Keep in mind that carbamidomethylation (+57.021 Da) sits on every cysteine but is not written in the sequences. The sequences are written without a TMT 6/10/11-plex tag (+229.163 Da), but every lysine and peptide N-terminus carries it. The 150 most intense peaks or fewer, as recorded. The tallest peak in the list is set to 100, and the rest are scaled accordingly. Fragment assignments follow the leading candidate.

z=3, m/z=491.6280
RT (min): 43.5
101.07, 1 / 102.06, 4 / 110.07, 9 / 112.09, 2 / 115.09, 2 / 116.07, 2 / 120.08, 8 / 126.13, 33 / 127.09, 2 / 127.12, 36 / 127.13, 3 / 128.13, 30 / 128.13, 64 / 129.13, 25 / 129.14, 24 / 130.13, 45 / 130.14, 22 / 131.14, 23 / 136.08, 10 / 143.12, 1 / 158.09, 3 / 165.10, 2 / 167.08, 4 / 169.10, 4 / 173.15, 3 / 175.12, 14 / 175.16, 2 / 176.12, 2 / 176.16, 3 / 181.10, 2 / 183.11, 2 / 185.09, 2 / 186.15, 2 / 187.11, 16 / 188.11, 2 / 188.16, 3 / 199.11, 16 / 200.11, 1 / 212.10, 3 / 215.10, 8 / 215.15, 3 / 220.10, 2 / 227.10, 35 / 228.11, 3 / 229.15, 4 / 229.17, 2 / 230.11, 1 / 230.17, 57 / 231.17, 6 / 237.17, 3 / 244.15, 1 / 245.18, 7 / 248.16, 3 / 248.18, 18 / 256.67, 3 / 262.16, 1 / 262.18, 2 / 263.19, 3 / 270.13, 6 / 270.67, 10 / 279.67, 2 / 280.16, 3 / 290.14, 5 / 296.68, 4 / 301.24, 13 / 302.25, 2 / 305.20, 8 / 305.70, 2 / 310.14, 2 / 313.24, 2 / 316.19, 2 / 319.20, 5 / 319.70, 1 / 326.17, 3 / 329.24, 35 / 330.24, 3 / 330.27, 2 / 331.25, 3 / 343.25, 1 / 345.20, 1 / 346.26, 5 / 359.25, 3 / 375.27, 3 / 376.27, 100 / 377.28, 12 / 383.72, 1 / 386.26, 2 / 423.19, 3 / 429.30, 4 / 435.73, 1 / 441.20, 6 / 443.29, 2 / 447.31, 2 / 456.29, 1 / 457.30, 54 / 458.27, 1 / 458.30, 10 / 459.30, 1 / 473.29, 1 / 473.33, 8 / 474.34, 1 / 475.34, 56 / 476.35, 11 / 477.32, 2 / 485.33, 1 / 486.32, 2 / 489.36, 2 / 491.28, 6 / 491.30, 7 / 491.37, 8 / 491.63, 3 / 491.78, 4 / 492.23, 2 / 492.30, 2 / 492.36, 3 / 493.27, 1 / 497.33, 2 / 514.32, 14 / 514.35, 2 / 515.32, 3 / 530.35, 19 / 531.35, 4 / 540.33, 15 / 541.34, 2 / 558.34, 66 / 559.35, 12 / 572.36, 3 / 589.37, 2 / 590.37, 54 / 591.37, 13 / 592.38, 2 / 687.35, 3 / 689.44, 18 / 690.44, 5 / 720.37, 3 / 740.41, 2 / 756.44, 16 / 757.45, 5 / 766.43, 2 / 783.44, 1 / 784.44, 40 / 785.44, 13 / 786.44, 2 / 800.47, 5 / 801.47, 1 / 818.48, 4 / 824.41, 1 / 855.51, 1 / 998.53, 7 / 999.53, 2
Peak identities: [(376.27, "y1 +K"), (475.34, "y2 +V"), (590.37, "y3 +D"), (689.44, "y4 +V"), (818.48, "y5 +E"), (458.27, "y6^2+ +P"), (329.24, "b1 +V"), (457.30, "b2 +Q"), (558.34, "b3 +T"), (784.44, "b5 +PE"), (998.53, "b7 +VD"), (359.25, "y1-NH3"), (572.36, "y3-H2O"), (800.47, "y5-H2O"), (540.33, "b3-H2O"), (766.43, "b5-H2O"), (301.24, "a1"), (429.30, "a2"), (530.35, "a3"), (756.44, "a5"), (491.63, "prec^3+"), (181.10, "int TP-H2O"), (187.11, "int VD-CO"), (199.11, "int TP"), (212.10, "int QT-H2O"), (215.10, "int VD"), (227.10, "int PE"), (230.11, "int QT"), (326.17, "int PEV"), (441.20, "int PEVD"), (101.07, "Imm-Q"), (102.06, "Imm-E"), (230.17, "tag ion"), (126.13, "reporter ion"), (127.12, "reporter ion"), (127.13, "reporter ion"), (128.13, "reporter ion"), (128.13, "reporter ion"), (129.13, "reporter ion"), (129.14, "reporter ion"), (130.13, "reporter ion"), (130.14, "reporter ion"), (131.14, "reporter ion"), (188.11, "int VD-CO M+1"), (200.11, "int TP M+1"), (228.11, "int PE M+1"), (231.17, "tag ion M+1"), (302.25, "a1 M+1"), (330.24, "b1 M+1"), (377.28, "y1 M+1"), (458.30, "b2 M+1"), (459.30, "b2 M+2"), (476.35, "y2 M+1"), (531.35, "a3 M+1"), (541.34, "b3-H2O M+1"), (559.35, "b3 M+1"), (591.37, "y3 M+1"), (592.38, "y3 M+2"), (690.44, "y4 M+1"), (757.45, "a5 M+1"), (785.44, "b5 M+1"), (786.44, "b5 M+2"), (801.47, "y5-H2O M+1"), (999.53, "b7 M+1")]
Proposed peptide: VQTPEVDVK
Estimated probability: 99%
PTMs: only the fixed ones | Formula: C60[13C]8H115N13[15N]2O20 | Mass error: -2.0 ppm | Cleavages seen: 8 of 8 | Source protein: AHNAK nucleoprotein (Ahnak, E9Q616) | Species: Mus musculus

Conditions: Sample source (organism): Mus musculus. Digested with trypsin. Spectra were recorded on Q Exactive Plus using HCD fragmentation.